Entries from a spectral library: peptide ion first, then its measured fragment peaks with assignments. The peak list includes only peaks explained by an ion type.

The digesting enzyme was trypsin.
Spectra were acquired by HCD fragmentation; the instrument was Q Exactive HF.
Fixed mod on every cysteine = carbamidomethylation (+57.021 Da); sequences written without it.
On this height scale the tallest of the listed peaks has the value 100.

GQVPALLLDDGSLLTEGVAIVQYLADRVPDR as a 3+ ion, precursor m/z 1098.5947
136.075 7 Imm-Y
141.101 10 int PA-CO
158.092 5 a2
169.060 22 b2-NH3
169.096 42 int PA
169.133 4 int VP-CO
175.118 30 y1
186.087 100 b2
197.128 6 int VP
215.138 4 int LT
282.180 47 int PAL
285.154 16 b3
321.686 8 y5++
387.196 4 y3
395.263 27 int PALL
468.259 4 y4-H2O
508.346 8 int PALLL
566.327 7 b6
623.374 6 int PALLLD
624.366 4 y5-H2O
642.362 9 y5
679.412 6 b7
836.453 8 y15++
836.959 9 y15++ 13C
900.971 5 y16++
951.508 13 y17++
1004.547 14 b10-H2O
1008.052 13 y18++
1064.598 12 y19++
1108.101 6 y20++
1136.610 38 y21++
1194.131 28 y22++
1243.131 4 y23-NH3++
1251.652 47 y23++
1308.187 61 y24++
1364.727 33 y25++
1421.254 12 y26++
1496.781 5 y28-NH3++
1498.791 4 y13-NH3
1505.294 37 y28++
P(correct): 0.99